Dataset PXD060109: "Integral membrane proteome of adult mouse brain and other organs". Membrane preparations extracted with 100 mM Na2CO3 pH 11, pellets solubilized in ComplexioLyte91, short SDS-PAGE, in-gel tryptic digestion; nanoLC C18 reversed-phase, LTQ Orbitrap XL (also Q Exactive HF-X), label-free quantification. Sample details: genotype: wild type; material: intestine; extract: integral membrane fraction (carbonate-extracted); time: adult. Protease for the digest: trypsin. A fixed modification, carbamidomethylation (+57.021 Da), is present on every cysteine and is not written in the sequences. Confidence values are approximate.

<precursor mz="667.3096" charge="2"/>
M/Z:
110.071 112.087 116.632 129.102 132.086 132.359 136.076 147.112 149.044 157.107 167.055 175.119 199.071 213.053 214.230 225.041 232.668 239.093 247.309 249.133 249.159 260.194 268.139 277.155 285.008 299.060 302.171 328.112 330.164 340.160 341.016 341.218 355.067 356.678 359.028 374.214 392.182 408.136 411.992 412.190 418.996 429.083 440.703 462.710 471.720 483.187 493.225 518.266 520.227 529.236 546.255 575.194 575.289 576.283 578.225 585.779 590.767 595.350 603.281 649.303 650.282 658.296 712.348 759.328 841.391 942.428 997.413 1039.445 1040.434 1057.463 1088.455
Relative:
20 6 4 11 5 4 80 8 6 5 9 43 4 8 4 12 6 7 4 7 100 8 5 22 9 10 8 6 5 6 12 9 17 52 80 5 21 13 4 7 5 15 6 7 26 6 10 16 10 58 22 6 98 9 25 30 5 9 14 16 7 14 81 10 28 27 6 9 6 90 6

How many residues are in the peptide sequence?
The peptide has 12 residues.

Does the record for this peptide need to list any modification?
No, none to report.

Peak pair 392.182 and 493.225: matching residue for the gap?
The gap comes to 101.043. The residue that fits is threonine (T), residue mass 101.048.

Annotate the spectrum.
immonium H: 110.071
immonium R-NH3: 112.087
immonium Y: 136.076
y1-H2O: 157.107
y1: 175.119
a2: 249.159
b2: 277.155
int IDT: 330.164
y7^2: 356.678
y3: 374.214
b3: 392.182
y8-H2O^2: 412.190
y9^2: 471.720
b4: 493.225
y5: 518.266
y10-H2O^2: 520.227
y10^2: 529.236
y6: 575.289
y11^2: 585.779
precursor-H2O^2: 658.296
y7: 712.348
b6: 759.328
y8: 841.391
y9: 942.428
y10-H2O: 1039.445
y10-NH3: 1040.434
y10: 1057.463
b10: 1088.455

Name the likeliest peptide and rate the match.
YIDTEHGGSQAR [0.99]

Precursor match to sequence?
m/z calculated: 667.3102. Resulting error: -0.9 ppm.

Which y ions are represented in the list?
y1, y3, y5, y6, y7, y8, y9, y10 and y11.